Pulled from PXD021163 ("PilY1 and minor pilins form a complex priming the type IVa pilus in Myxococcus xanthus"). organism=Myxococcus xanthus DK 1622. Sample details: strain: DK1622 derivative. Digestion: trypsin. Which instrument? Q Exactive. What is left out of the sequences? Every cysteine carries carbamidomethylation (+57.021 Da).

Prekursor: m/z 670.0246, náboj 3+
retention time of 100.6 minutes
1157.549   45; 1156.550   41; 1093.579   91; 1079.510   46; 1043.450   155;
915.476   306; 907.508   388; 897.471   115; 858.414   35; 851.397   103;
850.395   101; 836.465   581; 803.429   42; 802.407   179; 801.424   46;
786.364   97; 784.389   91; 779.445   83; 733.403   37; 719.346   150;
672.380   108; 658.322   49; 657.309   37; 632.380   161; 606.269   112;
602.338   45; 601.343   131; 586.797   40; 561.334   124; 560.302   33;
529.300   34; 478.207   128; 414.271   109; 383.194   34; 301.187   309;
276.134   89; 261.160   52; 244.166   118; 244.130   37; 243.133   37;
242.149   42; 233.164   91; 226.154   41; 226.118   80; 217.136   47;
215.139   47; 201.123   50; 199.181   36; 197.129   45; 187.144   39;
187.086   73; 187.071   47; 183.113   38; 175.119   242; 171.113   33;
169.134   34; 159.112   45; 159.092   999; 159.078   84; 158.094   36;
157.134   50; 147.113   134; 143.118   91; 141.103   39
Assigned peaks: 147.11 -> y1, 244.17 -> y2, 301.19 -> y3, 414.27 -> y4, 561.33 -> y5, 632.38 -> y6, 779.45 -> y7, 836.47 -> y8, 907.51 -> y9, 1093.58 -> y10, 159.08 -> b2, 802.41 -> b8, 915.48 -> b9, 586.80 -> b11++, 226.15 -> y2-H2O, 784.39 -> b8-H2O, 897.47 -> b9-H2O, 143.12 -> GI-CO internal, 171.11 -> GI internal, 187.07 -> DA internal, 187.14 -> TL-CO internal, 197.13 -> TL-H2O internal, 215.14 -> TL internal, 233.16 -> FL-CO internal, 244.13 -> DK internal, 261.16 -> FL internal, 276.13 -> AGF internal, 159.09 -> Imm-W
First choice: TGIDKDATLWAGFAFLGPK
Reliability: 0.99
Next best: none
Elemental formula: C95H142N22O26 | Calculated mass: 2007.0466 Da | Precursor mass error: +2.7 ppm | Share of listed intensity explained: 65% | Bond coverage: 12 of 18 | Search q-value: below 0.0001 | From protein: Metallo-beta-lactamase domain-containing protein (MXAN_6257, Q1CYY7) | Position in protein: 234-252 | Organism: Myxococcus xanthus | Order not shown by the fragments: T1-G2, I3-T8
Probably mixed in: HLGWYEAADLMIQGMDR (3+, m/z 669.31): 175.12 -> y1, 478.21 -> y4, 606.27 -> y5, 719.35 -> y6, 850.40 -> y7, 1156.55 -> b10